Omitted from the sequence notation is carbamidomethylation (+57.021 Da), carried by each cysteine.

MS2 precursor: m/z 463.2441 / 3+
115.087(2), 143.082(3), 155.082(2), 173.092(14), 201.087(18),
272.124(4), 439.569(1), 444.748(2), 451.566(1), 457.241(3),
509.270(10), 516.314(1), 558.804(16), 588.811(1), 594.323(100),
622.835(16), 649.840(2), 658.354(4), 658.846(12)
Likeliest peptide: AEAVERTDELVR, 99%
Theoretical neutral mass: 1386.7103 Da
Error: +0.1 ppm
Matched intensity: 86%
Residues whose order the peaks leave open: R6-D8, E9-R12
Fragment ions:
  516.31 y4
  444.75 y7^2
  509.27 y8^2
  558.80 y9^2
  594.32 y10^2
  658.85 y11^2
  201.09 b2
  272.12 b3
  649.84 y11-H2O^2
  173.09 a2
  457.24 precursor-H2O^3

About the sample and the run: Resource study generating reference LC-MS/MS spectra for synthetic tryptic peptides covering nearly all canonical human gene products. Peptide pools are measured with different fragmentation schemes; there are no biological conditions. Sample conditions: run type: standard. Which fragmentation method? HCD. No biological sample was used; the peptides were synthesised.